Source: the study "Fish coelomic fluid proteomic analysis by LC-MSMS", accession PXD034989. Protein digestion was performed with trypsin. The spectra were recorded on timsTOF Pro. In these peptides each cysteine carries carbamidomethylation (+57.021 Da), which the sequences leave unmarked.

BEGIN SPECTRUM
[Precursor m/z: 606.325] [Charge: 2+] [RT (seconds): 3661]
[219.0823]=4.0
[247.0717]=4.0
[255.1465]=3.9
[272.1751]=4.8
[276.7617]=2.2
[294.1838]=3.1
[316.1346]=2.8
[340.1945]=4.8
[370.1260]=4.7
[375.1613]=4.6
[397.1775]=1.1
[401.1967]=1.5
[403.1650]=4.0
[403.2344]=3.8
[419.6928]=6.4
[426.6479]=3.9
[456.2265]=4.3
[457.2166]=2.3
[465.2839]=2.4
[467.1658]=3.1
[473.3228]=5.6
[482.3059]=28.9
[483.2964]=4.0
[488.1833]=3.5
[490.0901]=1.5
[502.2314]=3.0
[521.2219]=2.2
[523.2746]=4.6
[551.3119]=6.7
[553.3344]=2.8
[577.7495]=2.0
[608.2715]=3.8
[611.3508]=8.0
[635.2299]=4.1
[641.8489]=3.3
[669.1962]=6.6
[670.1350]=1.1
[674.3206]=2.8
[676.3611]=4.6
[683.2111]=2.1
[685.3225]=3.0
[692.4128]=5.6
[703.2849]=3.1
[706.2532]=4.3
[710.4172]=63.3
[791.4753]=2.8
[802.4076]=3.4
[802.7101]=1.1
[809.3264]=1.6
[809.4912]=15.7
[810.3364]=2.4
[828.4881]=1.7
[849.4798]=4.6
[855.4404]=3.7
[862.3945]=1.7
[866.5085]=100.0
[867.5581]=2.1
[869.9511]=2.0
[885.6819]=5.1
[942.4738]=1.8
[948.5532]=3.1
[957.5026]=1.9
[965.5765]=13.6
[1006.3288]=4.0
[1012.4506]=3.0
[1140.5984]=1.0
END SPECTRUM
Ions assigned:
| m/z | ion |
|---|---|
| 219.0823 | a2 |
| 247.0717 | b2 |
| 255.1465 | y2-NH3 |
| 272.1751 | y2 |
| 403.1650 | b4 |
| 465.2839 | y4-NH3 |
| 482.3059 | y4 |
| 483.2964 | y9²⁺ |
| 502.2314 | b5 |
| 611.3508 | y5 |
| 692.4128 | y6-H2O |
| 710.4172 | y6 |
| 791.4753 | y7-H2O |
| 809.4912 | y7 |
| 849.4798 | y8-NH3 |
| 866.5085 | y8 |
| 948.5532 | y9-NH3 |
| 965.5765 | y9 |
Assignment: DMVGVVEPLPR
Probability: 0.99
Also possible: none found
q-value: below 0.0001 | Measured neutral mass: 1210.635 Da